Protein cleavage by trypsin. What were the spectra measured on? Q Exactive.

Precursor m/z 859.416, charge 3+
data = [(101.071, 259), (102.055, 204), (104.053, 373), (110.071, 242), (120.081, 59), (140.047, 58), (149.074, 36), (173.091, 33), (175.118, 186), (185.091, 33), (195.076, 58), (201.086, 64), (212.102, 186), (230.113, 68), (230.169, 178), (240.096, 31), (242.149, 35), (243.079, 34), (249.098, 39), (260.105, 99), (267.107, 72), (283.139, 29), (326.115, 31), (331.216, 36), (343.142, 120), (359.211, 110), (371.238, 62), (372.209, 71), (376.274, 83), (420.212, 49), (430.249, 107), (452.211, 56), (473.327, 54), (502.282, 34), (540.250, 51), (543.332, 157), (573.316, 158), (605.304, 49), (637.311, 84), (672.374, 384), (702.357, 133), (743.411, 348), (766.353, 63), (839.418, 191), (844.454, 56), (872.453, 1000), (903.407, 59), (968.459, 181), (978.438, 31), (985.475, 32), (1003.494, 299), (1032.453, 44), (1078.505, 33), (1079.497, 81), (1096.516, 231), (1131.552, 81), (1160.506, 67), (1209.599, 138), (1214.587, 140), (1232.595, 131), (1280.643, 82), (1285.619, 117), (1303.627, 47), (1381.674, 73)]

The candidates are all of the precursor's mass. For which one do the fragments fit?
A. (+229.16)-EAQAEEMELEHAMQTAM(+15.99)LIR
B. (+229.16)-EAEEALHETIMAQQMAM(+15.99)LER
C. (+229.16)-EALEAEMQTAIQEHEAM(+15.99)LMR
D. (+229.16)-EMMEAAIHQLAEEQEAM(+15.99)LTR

Answer: C
The b and y ion matches total 3 for A, 5 for B, 18 for C and 3 for D.

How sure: probable
Could also be: (+229.16)-EALEAEMQTAIQEHEAMLM(+15.99)R (unlikely)
Fragment annotation for the first candidate:
872.453: b6
672.374: b4
104.053: imm. M
743.411: b5
1003.494: b7
101.071: imm. Q
110.071: imm. H
1096.516: y9-CH4SO
102.055: imm. E
839.418: y7-CH4SO
175.118: y1
212.102: QT-H2O internal
968.459: y8-CH4SO
230.169: intact tag
573.316: y5-CH4SO
543.332: b3
1214.587: b9-H2O
1209.599: y10-CH4SO
702.357: y6-CH4SO
1232.595: b9
1285.619: b10-H2O
359.211: b1
430.249: b2
260.105: MQ internal
637.311: y5
1280.643: y11-CH4SO
1079.497: b17++
1131.552: b8
267.107: EH internal
230.113: QT internal
1160.506: y9
201.086: EA internal
766.353: y6
903.407: y7
844.454: a6
452.211: y7++
420.212: y7-CH4SO++
1303.627: b10
1032.453: y8
249.098: EH-H2O internal
331.216: a1
242.149: IQ internal
502.282: y4-CH4SO
173.091: TA internal
985.475: b7-H2O